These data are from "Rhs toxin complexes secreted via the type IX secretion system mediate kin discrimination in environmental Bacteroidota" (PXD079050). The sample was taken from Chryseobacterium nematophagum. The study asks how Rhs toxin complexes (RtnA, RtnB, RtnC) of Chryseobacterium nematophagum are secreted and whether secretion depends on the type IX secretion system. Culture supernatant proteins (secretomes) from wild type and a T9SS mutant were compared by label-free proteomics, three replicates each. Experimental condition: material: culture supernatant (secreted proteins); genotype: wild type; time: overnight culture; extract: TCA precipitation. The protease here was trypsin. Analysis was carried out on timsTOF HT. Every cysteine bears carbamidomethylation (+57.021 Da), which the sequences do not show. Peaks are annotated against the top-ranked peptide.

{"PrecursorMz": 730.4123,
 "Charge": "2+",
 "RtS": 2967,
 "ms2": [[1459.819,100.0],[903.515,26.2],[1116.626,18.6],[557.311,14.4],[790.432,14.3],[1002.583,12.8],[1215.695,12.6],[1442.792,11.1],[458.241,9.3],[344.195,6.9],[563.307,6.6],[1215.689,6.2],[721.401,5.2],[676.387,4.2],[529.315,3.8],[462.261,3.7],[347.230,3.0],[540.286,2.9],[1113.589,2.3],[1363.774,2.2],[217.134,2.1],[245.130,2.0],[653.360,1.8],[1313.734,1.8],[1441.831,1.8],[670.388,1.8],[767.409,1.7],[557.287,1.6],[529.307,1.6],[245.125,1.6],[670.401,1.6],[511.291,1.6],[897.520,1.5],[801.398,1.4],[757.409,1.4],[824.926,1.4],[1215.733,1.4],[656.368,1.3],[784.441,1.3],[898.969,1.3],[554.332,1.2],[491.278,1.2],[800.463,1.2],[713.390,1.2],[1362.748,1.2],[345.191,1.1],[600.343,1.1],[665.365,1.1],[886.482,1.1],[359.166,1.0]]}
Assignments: y3+ +SIK = 347.230 | y4+ +D = 462.261 | y7+ +PKP = 784.441 | b10+ = 1113.589 | b10++ = 557.311 | b12+ +SI = 1313.734 | y6-NH3+ = 670.388 | b9-NH3++ = 491.278 | parent-H2O++ = 721.401 | parent+ = 1459.819
Rank 1: KGLYVDPKPDSIK - 50%; or KITGRTNDITNVK - 10%; or anything else - 40%